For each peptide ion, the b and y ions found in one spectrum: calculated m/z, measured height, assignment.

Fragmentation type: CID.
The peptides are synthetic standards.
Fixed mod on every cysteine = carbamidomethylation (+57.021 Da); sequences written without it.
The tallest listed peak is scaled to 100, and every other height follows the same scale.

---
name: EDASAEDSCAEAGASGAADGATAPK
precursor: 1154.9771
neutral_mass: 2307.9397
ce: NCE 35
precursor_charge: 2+
mass_to_charge: [416.250, 474.183, 487.287, 544.309, 603.226, 659.336, 718.253, 730.373, 801.410, 805.285, 858.432, 918.389, 945.464, 953.908, 965.315, 997.424, 1016.501, 1032.942, 1036.352, 1073.522, 1090.456, 1144.559, 1165.395, 1236.432, 1273.602, 1293.454, 1344.639, 1364.491, 1451.523, 1504.670, 1508.544, 1579.581, 1591.702, 1650.618, 1706.729, 1765.645, 1822.667, 1835.771, 1893.704, 1906.808, 1994.752]
abundance: [7, 3, 2, 21, 3, 16, 7, 25, 10, 3, 46, 3, 86, 10, 8, 10, 29, 12, 12, 100, 1, 63, 7, 30, 42, 9, 30, 24, 12, 18, 4, 12, 28, 9, 19, 12, 2, 8, 6, 2, 11]
ann: ["y4", "b5", "y5", "y6", "b6", "y7", "b7", "y8", "y9", "b8", "y10", "y20(2+)", "y11", "y21(2+)", "b9", "y22(2+)", "y12", "y23(2+)", "b10", "y13", "y24(2+)", "y14", "b11", "b12", "y15", "b13", "y16", "b14", "b15", "y17", "b16", "b17", "y18", "b18", "y19", "b19", "b20", "y20", "b21", "y21", "b22"]

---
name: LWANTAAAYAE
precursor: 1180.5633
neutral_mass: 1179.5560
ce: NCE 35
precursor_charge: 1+
mass_to_charge: [524.235, 586.298, 595.272, 657.336, 696.320, 728.373, 799.410, 810.363, 881.400, 962.473, 1033.510, 1067.479]
abundance: [4, 4, 7, 5, 4, 13, 29, 4, 12, 100, 87, 5]
ann: ["y5", "b5", "y6", "b6", "y7", "b7", "b8", "y8", "y9", "b9", "b10", "y10"]

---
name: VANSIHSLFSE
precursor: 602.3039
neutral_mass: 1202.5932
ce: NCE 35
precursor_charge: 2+
mass_to_charge: [235.092, 285.156, 372.188, 382.161, 460.230, 485.272, 495.245, 517.251, 528.777, 552.770, 582.277, 622.331, 709.363, 719.336, 822.447, 832.420, 919.452, 969.515, 1033.495, 1056.547, 1104.532]
abundance: [45, 3, 3, 21, 1, 19, 5, 12, 15, 7, 8, 9, 3, 15, 47, 6, 10, 100, 18, 26, 2]
ann: ["y2", "b3", "b4", "y3", "y8(2+)", "b5", "y4", "y9(2+)", "b10(2+)", "y10(2+)", "y5", "b6", "b7", "y6", "b8", "y7", "y8", "b9", "y9", "b10", "y10"]

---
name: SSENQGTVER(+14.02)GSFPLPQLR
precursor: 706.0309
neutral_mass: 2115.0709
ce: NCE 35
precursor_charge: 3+
mass_to_charge: [257.161, 304.114, 362.229, 418.157, 435.763, 479.279, 507.790, 513.314, 546.215, 551.760, 580.271, 592.849, 603.237, 623.787, 626.398, 657.370, 697.321, 723.451, 745.847, 757.428, 785.939, 802.389, 803.353, 849.968, 850.916, 870.520, 906.989, 914.945, 932.396, 957.552, 971.511, 1014.573, 1015.027, 1246.566, 1393.634]
abundance: [1, 1, 20, 4, 28, 1, 1, 28, 12, 5, 3, 13, 3, 6, 5, 24, 23, 100, 3, 15, 98, 9, 3, 25, 7, 22, 39, 2, 2, 3, 16, 7, 4, 6, 7]
ann: ["y4(2+)", "b3", "y6(2+)", "b4", "y7(2+)", "y8(2+)", "y9(2+)", "y4", "b5", "b10(2+)", "b11(2+)", "y10(2+)", "b6", "b12(2+)", "y5", "y11(2+)", "b13(2+)", "y6", "b14(2+)", "y13(2+)", "y14(2+)", "b15(2+)", "b8", "y15(2+)", "b16(2+)", "y7", "y16(2+)", "b17(2+)", "b9", "y8", "y17(2+)", "y9", "y18(2+)", "b12", "b13"]

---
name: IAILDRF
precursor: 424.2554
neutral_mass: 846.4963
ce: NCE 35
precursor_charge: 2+
mass_to_charge: [166.086, 185.128, 298.213, 322.187, 332.195, 341.716, 411.297, 437.214, 550.298, 663.382, 682.425, 734.420]
abundance: [5, 42, 21, 2, 25, 4, 11, 25, 50, 100, 7, 11]
ann: ["y1", "b2", "b3", "y2", "y5(2+)", "b6(2+)", "b4", "y3", "y4", "y5", "b6", "y6"]

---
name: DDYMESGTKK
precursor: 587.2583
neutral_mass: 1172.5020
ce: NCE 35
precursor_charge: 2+
mass_to_charge: [231.061, 260.658, 275.208, 325.179, 376.255, 390.700, 394.124, 433.277, 472.231, 514.206, 520.309, 525.165, 529.745, 649.352, 654.208, 741.240, 780.392, 899.309, 943.455, 1027.404]
abundance: [5, 1, 2, 1, 3, 6, 25, 5, 100, 1, 40, 4, 46, 39, 8, 2, 37, 5, 12, 4]
ann: ["b2", "y5(2+)", "y2", "y6(2+)", "y3", "y7(2+)", "b3", "y4", "y8(2+)", "b9(2+)", "y5", "b4", "y9(2+)", "y6", "b5", "b6", "y7", "b8", "y8", "b9"]